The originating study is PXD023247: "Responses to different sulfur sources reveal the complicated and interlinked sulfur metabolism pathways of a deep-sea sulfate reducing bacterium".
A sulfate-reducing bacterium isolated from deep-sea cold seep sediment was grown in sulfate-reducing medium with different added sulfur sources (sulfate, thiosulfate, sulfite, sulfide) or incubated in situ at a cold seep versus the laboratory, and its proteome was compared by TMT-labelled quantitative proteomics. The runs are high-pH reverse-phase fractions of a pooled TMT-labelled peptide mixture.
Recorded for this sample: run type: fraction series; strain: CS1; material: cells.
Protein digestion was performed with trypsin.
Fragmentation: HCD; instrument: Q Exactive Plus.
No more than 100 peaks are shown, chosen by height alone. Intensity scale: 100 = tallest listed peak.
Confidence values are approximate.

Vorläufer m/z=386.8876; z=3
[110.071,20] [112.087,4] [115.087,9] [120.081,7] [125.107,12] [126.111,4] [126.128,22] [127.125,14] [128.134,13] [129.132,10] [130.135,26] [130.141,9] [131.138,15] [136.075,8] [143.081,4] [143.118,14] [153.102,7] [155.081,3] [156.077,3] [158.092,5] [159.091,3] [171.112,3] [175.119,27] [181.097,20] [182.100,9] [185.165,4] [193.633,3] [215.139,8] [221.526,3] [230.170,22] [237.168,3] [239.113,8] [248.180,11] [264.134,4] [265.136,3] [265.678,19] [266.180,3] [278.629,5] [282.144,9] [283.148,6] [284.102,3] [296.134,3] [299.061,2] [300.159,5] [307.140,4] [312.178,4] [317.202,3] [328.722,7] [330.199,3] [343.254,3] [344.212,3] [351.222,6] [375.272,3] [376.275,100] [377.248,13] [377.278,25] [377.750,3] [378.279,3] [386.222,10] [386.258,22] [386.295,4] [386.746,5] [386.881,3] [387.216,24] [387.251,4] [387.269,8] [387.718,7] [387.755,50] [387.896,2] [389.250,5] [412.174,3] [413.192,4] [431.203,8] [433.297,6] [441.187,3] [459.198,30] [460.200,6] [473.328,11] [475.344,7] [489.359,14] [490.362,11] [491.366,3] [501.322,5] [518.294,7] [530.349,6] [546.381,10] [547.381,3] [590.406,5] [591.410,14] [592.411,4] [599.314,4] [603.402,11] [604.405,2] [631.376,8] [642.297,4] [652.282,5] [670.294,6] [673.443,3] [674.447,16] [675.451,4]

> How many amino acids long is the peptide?
Length: 9 residues.

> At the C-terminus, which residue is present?
Lysine (K)

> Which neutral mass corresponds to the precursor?
Computed: 1157.641 Da. Method: (m/z − 1.00728) × 3.

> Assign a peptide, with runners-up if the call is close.
HTGYPGGIK[TMT6plex]
Confidence: high

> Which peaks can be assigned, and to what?
110.071 Imm-H; 126.128 reporter; 127.125 reporter; 128.134 reporter; 129.132 reporter; 130.135 reporter; 130.141 reporter; 131.138 reporter; 136.075 Imm-Y; 230.170 tag ion; 239.113 b2; 278.629 b5++; 296.134 b3; 307.140 b6++; 376.275 y1; 377.278 y1 isotope; 378.279 y1 2nd isotope; 431.203 a4; 441.187 b4-H2O; 459.198 b4; 460.200 b4 isotope; 489.359 y2; 546.381 y3; 547.381 y3 isotope; 603.402 y4; 604.405 y4 isotope; 642.297 a7; 652.282 b7-H2O; 670.294 b7